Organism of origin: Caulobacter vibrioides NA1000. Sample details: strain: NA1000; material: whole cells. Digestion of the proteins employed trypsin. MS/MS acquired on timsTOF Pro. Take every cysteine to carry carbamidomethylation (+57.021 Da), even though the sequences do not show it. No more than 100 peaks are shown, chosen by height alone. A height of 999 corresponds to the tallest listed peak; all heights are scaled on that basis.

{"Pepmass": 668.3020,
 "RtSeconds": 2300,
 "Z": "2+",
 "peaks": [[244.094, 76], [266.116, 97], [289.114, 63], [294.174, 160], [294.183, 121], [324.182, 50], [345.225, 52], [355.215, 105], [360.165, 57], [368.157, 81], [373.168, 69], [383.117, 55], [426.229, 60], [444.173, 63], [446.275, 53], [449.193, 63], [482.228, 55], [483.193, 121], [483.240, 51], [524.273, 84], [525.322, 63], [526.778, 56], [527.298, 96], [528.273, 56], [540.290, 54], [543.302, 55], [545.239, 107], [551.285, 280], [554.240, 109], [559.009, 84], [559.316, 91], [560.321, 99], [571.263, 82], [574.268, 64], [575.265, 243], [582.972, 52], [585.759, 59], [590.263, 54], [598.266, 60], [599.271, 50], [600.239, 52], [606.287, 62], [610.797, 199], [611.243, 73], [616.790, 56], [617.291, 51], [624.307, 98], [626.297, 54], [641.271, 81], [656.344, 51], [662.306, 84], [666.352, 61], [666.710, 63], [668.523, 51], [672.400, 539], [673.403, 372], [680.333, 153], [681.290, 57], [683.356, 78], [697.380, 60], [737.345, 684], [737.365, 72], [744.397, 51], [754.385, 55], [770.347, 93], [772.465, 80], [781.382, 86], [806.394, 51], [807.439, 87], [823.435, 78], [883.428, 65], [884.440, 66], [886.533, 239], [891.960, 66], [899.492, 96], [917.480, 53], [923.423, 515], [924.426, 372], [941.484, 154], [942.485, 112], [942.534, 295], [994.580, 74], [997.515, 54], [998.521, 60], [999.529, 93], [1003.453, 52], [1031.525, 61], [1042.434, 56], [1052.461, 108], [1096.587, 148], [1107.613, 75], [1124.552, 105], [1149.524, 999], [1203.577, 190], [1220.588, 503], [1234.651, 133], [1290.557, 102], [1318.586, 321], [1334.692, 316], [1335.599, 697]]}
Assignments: 244.094 (internal GEG); 294.183 (y2); 360.165 (y7-H2O^2+); 551.285 (y5); 575.265 (y10^2+); 662.306 (y6-H2O); 680.333 (y6); 737.345 (y7); 923.423 (y8); 924.426 (y8 M+1); 1042.434 (b9); 1052.461 (y9); 1149.524 (y10); 1335.599 (parent)
Shortlist:
* WPEWGEGAEFK: high, 99%
PTMs: none | Chemical formula: C64H82N14O18 | Calculated monoisotopic mass: 1334.5932 Da | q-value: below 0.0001 | Taxon: Caulobacter vibrioides